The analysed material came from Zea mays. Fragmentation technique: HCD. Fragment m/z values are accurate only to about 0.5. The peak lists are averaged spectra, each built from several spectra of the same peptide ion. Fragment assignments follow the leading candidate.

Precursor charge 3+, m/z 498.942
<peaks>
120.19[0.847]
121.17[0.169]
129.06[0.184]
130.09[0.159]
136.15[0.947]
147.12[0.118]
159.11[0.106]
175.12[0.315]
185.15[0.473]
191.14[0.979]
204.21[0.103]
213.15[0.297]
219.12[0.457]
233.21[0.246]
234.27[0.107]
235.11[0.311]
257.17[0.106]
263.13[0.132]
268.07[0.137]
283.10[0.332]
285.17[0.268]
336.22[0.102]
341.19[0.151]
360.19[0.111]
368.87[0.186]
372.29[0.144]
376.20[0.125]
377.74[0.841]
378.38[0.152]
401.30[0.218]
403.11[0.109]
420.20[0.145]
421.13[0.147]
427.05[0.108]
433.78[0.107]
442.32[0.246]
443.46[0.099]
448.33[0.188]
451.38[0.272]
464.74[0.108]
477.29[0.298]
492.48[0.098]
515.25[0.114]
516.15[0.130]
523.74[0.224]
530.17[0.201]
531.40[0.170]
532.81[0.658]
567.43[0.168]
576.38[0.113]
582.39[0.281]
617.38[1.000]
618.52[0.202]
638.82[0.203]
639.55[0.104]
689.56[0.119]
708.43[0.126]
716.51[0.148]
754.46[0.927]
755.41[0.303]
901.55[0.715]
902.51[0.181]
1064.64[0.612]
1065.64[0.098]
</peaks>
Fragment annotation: 175.12 is y1 | 401.30 is y3 | 617.38 is y5 | 754.46 is y6 | 377.74 is y6^2 | 901.55 is y7 | 451.38 is y7^2 | 1064.64 is y8 | 532.81 is y8^2 | 582.39 is y9^2 | 638.82 is y10^2 | 219.12 is b2 | 576.38 is b5-H2O | 191.14 is a2 | 120.19 is imm(F) | 136.15 is imm(Y) | 618.52 is y5 isotope | 755.41 is y6 isotope | 902.51 is y7 isotope | 1065.64 is y8 isotope
Best candidate: AFLVYFHSEILR (near certain, 99%)
Mods: none
Elemental formula: C73H107N17O17
Share of listed intensity explained: 58%
Bonds covered: 8 of 11
Residues whose order the peaks leave open: A1-F2, S8-E9